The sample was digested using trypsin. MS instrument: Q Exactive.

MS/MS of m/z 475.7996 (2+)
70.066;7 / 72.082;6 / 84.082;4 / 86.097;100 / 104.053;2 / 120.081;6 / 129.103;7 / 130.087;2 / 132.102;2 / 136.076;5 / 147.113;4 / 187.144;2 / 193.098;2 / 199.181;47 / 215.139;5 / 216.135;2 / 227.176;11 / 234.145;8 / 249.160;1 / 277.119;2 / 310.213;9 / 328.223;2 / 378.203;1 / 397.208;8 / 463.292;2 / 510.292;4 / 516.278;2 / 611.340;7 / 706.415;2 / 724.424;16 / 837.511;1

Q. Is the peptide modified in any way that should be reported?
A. The answer is no.

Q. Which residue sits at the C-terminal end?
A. It is lysine (K).

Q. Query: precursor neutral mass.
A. 949.585 Da = 2 × (m/z − 1.00728).

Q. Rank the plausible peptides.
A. LILTLYSK [0.99]

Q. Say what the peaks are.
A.
m/z 147.11: y1
m/z 234.15: y2
m/z 397.21: y3
m/z 510.29: y4
m/z 611.34: y5
m/z 724.42: y6
m/z 837.51: y7
m/z 227.18: b2
m/z 129.10: y1-H2O
m/z 130.09: y1-NH3
m/z 216.14: y2-H2O
m/z 706.42: y6-H2O
m/z 199.18: a2
m/z 187.14: internal LT-CO
m/z 215.14: internal LT
m/z 310.21: internal ILT-H2O
m/z 328.22: internal ILT
m/z 378.20: internal TLY
m/z 84.08: immonium K-NH3
m/z 86.10: immonium L/I
m/z 136.08: immonium Y

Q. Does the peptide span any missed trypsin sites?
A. No missed cleavages.